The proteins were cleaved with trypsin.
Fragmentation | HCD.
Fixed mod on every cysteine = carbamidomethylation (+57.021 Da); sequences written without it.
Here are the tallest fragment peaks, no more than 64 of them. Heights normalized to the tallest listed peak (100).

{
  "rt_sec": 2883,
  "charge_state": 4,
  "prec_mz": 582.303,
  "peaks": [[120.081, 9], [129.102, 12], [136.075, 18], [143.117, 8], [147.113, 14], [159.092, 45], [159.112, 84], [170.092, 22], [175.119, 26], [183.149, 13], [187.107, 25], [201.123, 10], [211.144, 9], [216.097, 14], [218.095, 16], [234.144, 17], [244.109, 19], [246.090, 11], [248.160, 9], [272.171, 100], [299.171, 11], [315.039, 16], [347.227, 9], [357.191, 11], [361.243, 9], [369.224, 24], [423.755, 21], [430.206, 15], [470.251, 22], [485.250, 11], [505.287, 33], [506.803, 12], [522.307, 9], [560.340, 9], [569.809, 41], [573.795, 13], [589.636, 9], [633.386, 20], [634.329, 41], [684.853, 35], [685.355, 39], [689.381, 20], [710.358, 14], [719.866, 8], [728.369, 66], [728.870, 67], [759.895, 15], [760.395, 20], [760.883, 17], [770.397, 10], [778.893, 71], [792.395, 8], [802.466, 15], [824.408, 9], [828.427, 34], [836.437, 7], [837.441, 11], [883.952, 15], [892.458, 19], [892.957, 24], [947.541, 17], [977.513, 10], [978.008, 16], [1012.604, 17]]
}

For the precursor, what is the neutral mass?
2325.183 Da. Working: subtract the proton mass 1.00728 from the m/z, then multiply by 4.

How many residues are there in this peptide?
The peptide has 20 residues.

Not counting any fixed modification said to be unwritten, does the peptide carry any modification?
None to report.

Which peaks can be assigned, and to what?
m/z 175.119: y1
m/z 423.755: y7 2+
m/z 505.287: y8 2+
m/z 569.809: y9 2+
m/z 634.329: y10 2+
m/z 684.853: y11 2+
m/z 728.369: y12 2+
m/z 778.893: y13 2+
m/z 828.427: y14 2+
m/z 892.458: y15 2+
m/z 977.513: y17 2+
m/z 187.107: b2
m/z 430.206: b4
m/z 159.112: a2
m/z 201.123: internal VT
m/z 244.109: internal WG
m/z 299.171: internal GIQ
m/z 357.191: internal WGI
m/z 485.250: internal WGIQ
m/z 136.075: immonium Y
m/z 159.092: immonium W
m/z 685.355: y11 2+ isotope
m/z 728.870: y12 2+ isotope
m/z 892.957: y15 2+ isotope
m/z 978.008: y17 2+ isotope

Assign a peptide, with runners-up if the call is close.
SVWGIQVTSTEEYPHLRPAR, almost certain, 99%

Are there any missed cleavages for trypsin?
It has none.

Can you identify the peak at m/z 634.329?
Peak m/z 634.329 -> y10 2+: the last 10 residues (EEYPHLRPAR), charge 2+.